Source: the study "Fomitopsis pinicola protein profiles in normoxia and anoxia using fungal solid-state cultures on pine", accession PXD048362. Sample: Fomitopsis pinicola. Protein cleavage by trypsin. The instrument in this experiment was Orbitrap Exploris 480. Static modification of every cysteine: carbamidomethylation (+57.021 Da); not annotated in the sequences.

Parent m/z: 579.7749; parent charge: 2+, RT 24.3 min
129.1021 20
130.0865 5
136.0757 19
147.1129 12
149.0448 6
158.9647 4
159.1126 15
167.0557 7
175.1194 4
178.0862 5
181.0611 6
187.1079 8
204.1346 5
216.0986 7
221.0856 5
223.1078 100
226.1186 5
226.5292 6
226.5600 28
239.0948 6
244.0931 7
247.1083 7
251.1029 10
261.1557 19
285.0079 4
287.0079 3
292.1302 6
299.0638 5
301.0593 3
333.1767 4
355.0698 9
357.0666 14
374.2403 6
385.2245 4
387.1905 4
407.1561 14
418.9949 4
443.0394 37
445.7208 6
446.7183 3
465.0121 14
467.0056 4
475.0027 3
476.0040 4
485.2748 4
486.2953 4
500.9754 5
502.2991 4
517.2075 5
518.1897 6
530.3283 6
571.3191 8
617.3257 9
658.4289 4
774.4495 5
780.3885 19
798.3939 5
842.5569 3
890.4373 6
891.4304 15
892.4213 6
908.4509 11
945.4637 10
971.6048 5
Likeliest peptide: SYQYDQINK
Match confidence: 99%
Modified residues: none; Molecular formula: C51H75N13O18; Theoretical neutral mass: 1157.5353 Da; Error: -0.0 ppm; Neutral mass: 1157.535 Da
Fragment ions: 129.1021: y1-H2O; 130.0865: y1-NH3; 136.0757: imm Y; 147.1129: y1; 216.0986: int(DQ-CO); 223.1078: a2; 244.0931: int(DQ); 251.1029: b2; 261.1557: y2; 292.1302: int(YQ); 374.2403: y3; 407.1561: int(QYD); 445.7208: y7-H2O++; 485.2748: y4-NH3; 502.2991: y4; 617.3257: y5; 780.3885: y6; 890.4373: y7-H2O; 908.4509: y7